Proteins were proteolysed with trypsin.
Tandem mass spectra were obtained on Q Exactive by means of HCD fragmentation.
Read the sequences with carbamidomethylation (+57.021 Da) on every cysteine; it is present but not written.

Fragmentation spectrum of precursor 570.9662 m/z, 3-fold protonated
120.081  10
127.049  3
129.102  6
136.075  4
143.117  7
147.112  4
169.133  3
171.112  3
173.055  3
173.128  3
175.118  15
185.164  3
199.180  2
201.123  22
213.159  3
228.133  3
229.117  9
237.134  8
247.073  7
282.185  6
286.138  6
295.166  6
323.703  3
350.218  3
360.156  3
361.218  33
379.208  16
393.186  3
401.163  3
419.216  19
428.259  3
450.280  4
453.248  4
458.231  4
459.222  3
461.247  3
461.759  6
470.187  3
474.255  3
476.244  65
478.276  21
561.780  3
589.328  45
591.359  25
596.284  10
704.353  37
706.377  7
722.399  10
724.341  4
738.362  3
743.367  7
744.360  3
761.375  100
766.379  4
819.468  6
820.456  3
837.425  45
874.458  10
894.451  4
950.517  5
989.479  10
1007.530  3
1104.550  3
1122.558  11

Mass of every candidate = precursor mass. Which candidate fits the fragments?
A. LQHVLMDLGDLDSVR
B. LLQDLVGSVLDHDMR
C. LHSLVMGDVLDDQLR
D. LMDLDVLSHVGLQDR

Best fit: A

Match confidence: firm
Peak annotations: 175.118 y1+ +R; 361.218 y3+ +SV; 476.244 y4+ +D; 589.328 y5+ +L; 295.166 y5++; 704.353 y6+ +D; 761.375 y7+ +G; 874.458 y8+ +L; 989.479 y9+ +D; 379.208 b3+ +LQH; 478.276 b4+ +V; 591.359 b5+ +L; 722.399 b6+ +M; 837.425 b7+ +D; 419.216 b7++; 950.517 b8+ +L; 1007.530 b9+ +G; 1122.558 b10+ +D; 561.780 b10++; 458.231 y4-H2O+; 459.222 y4-NH3+; 743.367 y7-H2O+; 461.247 b4-NH3+; 1104.550 b10-H2O+; 450.280 a4+; 143.117 internal LG-CO; 171.112 internal LG; 173.055 internal GD; 185.164 internal VL-CO; 201.123 internal DL-CO; 213.159 internal VL; 229.117 internal DL; 237.134 internal HV; 247.073 internal MD; 286.138 internal DLG; 350.218 internal HVL; 360.156 internal LMD; 401.163 internal DLGD